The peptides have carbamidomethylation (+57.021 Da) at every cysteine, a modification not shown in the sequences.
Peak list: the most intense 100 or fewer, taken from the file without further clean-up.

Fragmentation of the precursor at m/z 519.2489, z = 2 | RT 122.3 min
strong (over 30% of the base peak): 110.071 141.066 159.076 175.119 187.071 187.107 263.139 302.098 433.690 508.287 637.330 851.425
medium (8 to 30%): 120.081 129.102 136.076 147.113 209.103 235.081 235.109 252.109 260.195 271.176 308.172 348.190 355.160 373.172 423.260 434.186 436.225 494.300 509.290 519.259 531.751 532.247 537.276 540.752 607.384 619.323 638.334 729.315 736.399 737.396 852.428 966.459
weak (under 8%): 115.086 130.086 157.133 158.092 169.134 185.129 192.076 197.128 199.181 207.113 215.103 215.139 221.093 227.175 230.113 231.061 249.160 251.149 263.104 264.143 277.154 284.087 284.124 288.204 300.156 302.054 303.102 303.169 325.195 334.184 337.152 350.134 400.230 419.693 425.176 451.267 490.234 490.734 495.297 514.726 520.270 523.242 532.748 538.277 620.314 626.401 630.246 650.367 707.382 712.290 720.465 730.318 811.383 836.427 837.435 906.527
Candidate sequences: {"ADDVEGYLR": "99%"}
Molecular formula: C44H68N12O17 | Intensity explained: 47% | Bond coverage: 8 of 8 | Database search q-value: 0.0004 | Protein match: 30S ribosomal protein S1 (rpsA, Q1LQG8) | Protein positions: 476-484 | Measured neutral mass: 1036.483 Da | Cleavage: one end was not made by the enzyme | Residues the ladder does not order: none
Fragment annotation:
136.076,imm Y
158.092,y1-NH3
159.076,a2
175.119,y1
187.071,b2
187.107,int DV-CO
215.103,int DV
221.093,int GY
231.061,int DD
249.160,int YL-CO
271.176,y2-NH3
277.154,int YL
284.087,b3-H2O
288.204,y2
302.098,b3
303.102,b3 isotope
350.134,int EGY
451.267,y3
508.287,y4
509.290,y4 isotope
619.323,y5-H2O
637.330,y5
638.334,y5 isotope
736.399,y6
851.425,y7
852.428,y7 isotope
966.459,y8

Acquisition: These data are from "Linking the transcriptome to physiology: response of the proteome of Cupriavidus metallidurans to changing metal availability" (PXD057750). The sample is from Cupriavidus metallidurans CH34. Ultrasonication, ultracentrifugation into soluble and membrane fractions, SP3 digestion with trypsin/Lys-C, C18 cleanup; 180 min nanoLC gradient, Orbitrap Exploris 480 with FAIMS, label-free. The sample: medium: Tris-buffered mineral salt medium with sodium gluconate. Protease used: trypsin. Mass spectrometer Orbitrap Exploris 480, fragmentation HCD.